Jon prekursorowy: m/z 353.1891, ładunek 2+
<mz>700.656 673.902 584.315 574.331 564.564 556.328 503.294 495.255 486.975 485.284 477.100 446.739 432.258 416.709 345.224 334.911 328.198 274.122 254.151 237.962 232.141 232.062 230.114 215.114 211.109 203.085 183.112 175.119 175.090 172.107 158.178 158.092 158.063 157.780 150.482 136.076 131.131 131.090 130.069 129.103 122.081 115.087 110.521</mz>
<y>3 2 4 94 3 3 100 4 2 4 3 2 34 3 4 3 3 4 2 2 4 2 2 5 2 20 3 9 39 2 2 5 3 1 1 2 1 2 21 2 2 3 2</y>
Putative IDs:
#1 MAASLGR (prob. 99%)
Mods: none
Precursor error: -0.4 ppm
Bonds covered: 6 of 6
Protein: Very long-chain specific acyl-CoA dehydrogenase, mitochondrial (ACADVL, P49748)
Protein positions: 6-12
Protein's organism: Homo sapiens
Observed mass: 704.364 Da
Residues whose order the peaks leave open: none
Fragment assignments:
y1-NH3: 158.092
a2: 175.090
y1: 175.119
b2: 203.085
y2-NH3: 215.114
internal AAS: 230.114
y2: 232.141
b3: 274.122
y3-NH3: 328.198
y3: 345.224
y4: 432.258
y5-H2O: 485.284
y5: 503.294
y6: 574.331

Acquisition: The sample derives from Homo sapiens. Proteolytic enzyme: trypsin. The fragmentation method was HCD.